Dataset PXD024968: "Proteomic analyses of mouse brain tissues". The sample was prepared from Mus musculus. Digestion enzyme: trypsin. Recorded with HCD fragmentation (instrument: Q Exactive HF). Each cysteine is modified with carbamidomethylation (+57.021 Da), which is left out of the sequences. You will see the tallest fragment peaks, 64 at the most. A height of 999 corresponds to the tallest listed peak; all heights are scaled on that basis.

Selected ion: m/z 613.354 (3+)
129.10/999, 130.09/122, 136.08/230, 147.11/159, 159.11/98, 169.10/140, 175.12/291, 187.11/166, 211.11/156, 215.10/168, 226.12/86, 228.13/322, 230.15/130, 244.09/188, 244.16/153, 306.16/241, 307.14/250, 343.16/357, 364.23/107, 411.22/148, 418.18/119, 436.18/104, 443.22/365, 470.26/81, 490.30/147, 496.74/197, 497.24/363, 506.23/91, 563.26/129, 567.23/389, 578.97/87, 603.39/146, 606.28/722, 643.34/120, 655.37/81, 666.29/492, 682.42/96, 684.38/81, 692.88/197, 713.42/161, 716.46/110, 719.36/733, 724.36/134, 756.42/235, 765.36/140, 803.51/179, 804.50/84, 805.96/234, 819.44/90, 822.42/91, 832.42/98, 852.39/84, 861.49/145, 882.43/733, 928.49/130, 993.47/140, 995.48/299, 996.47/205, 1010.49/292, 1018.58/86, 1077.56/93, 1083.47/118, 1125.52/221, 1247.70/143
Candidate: VQLLHTQNTSLINTKK
Assignment confidence: 99%
Other candidates: n/a
PTMs: none; Share of listed intensity explained: 24%; Cleavages seen: 9 of 15; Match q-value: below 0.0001; Observed mass: 1837.040 Da
Peak identities:
129.10/999 "y1-H2O", 130.09/122 "y1-NH3", 136.08/230 "?", 147.11/159 "y1", 159.11/98 "?", 169.10/140 "?", 175.12/291 "?", 187.11/166 "?", 211.11/156 "b2-NH3", 215.10/168 "?", 226.12/86 "?", 228.13/322 "b2", 230.15/130 "?", 244.09/188 "?", 244.16/153 "?", 306.16/241 "?", 307.14/250 "?", 343.16/357 "?", 364.23/107 "?", 411.22/148 "?", 418.18/119 "?", 436.18/104 "?", 443.22/365 "?", 470.26/81 "?", 490.30/147 "y4", 496.74/197 "?", 497.24/363 "?", 506.23/91 "?", 563.26/129 "?", 567.23/389 "?", 578.97/87 "?", 603.39/146 "y5", 606.28/722 "?", 643.34/120 "?", 655.37/81 "?", 666.29/492 "?", 682.42/96 "?", 684.38/81 "y12-NH3++", 692.88/197 "y12++", 713.42/161 "?", 716.46/110 "y6", 719.36/733 "?", 724.36/134 "?", 756.42/235 "?", 765.36/140 "?", 803.51/179 "y7", 804.50/84 "?", 805.96/234 "y14++", 819.44/90 "?", 822.42/91 "?", 832.42/98 "?", 852.39/84 "?", 861.49/145 "y15-NH3++", 882.43/733 "?", 928.49/130 "?", 993.47/140 "?", 995.48/299 "?", 996.47/205 "?", 1010.49/292 "?", 1018.58/86 "y9", 1077.56/93 "?", 1083.47/118 "?", 1125.52/221 "?", 1247.70/143 "y11"
Probably co-isolated: LKETNGLSGSSVVMECK, 3+, precursor 613.64. Ions: 307.14 is y2 | 436.18 is y3 | 567.23 is y4 | 643.34 is b6 | 666.29 is y5 | 756.42 is b7 | 852.39 is y7